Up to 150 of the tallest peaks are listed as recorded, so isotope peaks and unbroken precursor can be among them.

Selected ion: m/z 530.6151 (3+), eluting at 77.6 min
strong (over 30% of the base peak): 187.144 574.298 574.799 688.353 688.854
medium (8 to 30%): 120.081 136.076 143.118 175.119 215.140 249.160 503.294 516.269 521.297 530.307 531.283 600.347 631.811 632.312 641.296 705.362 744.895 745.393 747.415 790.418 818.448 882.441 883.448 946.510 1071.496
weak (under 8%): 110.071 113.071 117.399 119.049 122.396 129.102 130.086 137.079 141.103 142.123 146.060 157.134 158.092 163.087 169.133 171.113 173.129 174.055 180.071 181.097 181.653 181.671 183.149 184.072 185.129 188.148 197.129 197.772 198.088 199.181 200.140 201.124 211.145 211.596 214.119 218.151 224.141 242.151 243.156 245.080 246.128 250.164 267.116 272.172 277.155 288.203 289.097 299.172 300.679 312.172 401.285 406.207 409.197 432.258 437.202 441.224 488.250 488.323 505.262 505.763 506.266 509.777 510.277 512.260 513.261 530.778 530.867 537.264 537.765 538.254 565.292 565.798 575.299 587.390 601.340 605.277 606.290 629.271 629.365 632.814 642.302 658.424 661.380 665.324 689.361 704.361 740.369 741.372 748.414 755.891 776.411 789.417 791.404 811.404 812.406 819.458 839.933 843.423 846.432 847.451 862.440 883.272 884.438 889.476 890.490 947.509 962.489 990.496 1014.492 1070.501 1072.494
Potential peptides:
* TLLDERDFPASAVR (confidence 99%)
Modified residues: none; Mass error: +1.6 ppm; Matched intensity: 55%; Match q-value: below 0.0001
What each peak is:
- y1 +R, 175.119
- y4 +SAV, 432.258
- y5 +A, 503.294
- y6 +P, 600.347
- y6^2, 300.679
- y7 +F, 747.415
- y8 +D, 862.440
- y9^2 +R, 509.777
- y10^2 +E, 574.298
- y11^2 +D, 631.811
- y12^2 +L, 688.353
- y13^2 +L, 744.895
- b2 +TL, 215.140
- b7, 843.423
- b8 +F, 990.496
- y1-NH3, 158.092
- y10-H2O^2, 565.292
- b2-H2O, 197.129
- a2, 187.144
- internal AV-CO, 143.118
- internal AV, 171.113
- internal DE, 245.080
- immonium F, 120.081
- a2+i, 188.148
- y9^2+i, 510.277
- y10-H2O^2+i, 565.798
- y10^2+i, 574.799
- y10^2+2i, 575.299
- y11^2+i, 632.312
- y11^2+2i, 632.814
- y12^2+i, 688.854
- y12^2+2i, 689.361
- y13^2+i, 745.393
- y7+i, 748.414
Apparently also in the isolation window: YLGAIGMAAVEAHER (3+), giving b2 277.155, y3 441.224, y4 512.260, y6 740.369, y7 811.404, y8 882.441, b10 947.509, y10 1070.501

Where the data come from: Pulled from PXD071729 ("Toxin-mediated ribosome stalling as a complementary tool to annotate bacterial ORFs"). Species of origin: Mycobacterium tuberculosis H37Rv. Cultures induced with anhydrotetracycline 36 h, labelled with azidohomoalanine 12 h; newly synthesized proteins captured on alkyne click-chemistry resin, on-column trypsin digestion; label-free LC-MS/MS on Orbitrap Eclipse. Proteins were cut into peptides with trypsin. Instrument: Orbitrap Eclipse.